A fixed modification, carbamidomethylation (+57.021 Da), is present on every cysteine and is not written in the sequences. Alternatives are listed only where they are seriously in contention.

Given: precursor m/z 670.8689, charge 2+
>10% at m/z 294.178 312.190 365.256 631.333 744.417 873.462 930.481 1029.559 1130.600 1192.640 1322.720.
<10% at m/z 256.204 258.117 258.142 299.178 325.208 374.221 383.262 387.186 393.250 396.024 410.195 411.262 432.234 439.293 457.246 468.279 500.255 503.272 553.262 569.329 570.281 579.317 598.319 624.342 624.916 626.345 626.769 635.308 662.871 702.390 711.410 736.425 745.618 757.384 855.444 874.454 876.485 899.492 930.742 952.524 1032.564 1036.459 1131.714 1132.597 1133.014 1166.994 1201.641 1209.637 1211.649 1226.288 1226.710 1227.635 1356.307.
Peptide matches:
- (+26)-LATVGELQAAWR (fair)
Peak identities:
* 432.234 = y3
* 503.272 = y4
* 631.333 = y5
* 744.417 = y6
* 873.462 = y7
* 930.481 = y8
* 1029.559 = y9
* 1130.600 = y10
* 1201.641 = y11
* 312.190 = b3
* 411.262 = b4
* 468.279 = b5
* 855.444 = y7-H2O
* 294.178 = b3-H2O
* 393.250 = b4-H2O
* 579.317 = b6-H2O
* 387.186 = internal-TVGE

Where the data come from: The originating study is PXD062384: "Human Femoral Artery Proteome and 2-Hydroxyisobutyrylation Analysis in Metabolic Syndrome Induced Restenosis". In terms of species, the sample is from Homo sapiens. Digestion enzyme: trypsin. Data acquired on timsTOF Pro. Charge deconvolution was applied to those fragments whose charge was readable.